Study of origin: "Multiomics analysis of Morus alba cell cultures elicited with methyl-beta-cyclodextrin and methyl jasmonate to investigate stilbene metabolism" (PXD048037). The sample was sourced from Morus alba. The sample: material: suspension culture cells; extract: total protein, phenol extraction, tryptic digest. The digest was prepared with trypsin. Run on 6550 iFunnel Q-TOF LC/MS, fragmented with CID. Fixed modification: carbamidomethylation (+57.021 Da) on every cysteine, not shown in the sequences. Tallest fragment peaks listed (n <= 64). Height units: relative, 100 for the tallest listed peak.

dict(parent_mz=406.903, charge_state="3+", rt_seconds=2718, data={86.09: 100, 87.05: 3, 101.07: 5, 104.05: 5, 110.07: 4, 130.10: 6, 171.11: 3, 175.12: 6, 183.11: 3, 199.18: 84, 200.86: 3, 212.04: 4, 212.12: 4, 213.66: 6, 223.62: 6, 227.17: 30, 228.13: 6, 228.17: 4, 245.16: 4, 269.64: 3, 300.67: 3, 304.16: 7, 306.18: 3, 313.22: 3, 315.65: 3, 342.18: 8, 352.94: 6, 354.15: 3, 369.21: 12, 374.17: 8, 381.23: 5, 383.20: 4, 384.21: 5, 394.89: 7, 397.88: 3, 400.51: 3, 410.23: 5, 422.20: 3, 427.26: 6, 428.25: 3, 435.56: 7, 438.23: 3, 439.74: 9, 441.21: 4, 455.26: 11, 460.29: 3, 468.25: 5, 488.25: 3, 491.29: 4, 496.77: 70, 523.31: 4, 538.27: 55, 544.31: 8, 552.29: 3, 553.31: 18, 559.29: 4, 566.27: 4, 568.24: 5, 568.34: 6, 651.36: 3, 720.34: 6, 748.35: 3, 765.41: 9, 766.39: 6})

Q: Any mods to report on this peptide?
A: No, there is none to report.

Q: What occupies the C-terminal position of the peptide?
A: That is arginine (R).

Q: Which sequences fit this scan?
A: IIGGINIPHER
Assignment confidence: very strong

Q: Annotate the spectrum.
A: 86.09 is imm L/I, 199.18 is a2, 496.77 is y9(2+), 538.27 is y4, 227.17 is b2, 553.31 is y10(2+), 369.21 is y10(3+), 765.41 is y6, 439.74 is y7(2+), 342.18 is internal-GGIN, 544.31 is y10-H2O(2+), 304.16 is y2, 568.34 is b6, 175.12 is y1, 228.13 is internal-IN, 468.25 is y8(2+), 110.07 is imm H, 383.20 is y6(2+), 87.05 is imm N, 651.36 is y5, 748.35 is y6-NH3, 269.64 is y4(2+), 171.11 is internal-IG, 488.25 is y9-NH3(2+)